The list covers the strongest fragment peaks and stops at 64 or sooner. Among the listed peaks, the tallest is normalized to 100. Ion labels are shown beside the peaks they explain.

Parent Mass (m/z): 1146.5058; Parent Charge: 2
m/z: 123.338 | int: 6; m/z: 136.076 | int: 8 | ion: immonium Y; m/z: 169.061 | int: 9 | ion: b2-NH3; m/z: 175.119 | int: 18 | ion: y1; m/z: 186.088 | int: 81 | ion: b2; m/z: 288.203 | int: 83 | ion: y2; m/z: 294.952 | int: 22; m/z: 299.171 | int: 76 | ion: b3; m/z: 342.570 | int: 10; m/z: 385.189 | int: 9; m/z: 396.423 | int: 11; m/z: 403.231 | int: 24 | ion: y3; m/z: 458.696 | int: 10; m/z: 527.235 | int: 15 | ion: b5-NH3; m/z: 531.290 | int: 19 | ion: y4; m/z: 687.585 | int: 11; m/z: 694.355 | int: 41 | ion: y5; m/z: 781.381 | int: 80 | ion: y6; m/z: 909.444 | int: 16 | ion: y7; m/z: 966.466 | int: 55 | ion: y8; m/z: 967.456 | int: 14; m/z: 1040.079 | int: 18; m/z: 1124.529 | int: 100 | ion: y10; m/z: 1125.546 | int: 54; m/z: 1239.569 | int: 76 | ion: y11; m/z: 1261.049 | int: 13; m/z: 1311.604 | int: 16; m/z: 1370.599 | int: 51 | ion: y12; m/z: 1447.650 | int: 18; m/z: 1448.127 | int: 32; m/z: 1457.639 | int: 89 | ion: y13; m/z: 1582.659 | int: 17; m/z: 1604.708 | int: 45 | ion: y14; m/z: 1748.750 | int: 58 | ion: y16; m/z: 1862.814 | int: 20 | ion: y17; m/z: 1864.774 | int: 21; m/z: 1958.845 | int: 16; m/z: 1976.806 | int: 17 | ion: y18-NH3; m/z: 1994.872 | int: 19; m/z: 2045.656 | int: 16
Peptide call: GQLMNGSFSMDGTGQSYQDLR
Confidence in the match: high, 99%
Formula: C94H146N28O35S2
Theoretical neutral mass: 2290.9947 Da
Cleavages seen: 17 of 20
Source protein: LIM/homeobox protein Lhx4 (LHX4, Q969G2)
Location: 283-303
Taxon: Homo sapiens
Precursor neutral mass: 2290.997 Da

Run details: Sampled organism(s): Homo sapiens. Fragmentation | HCD.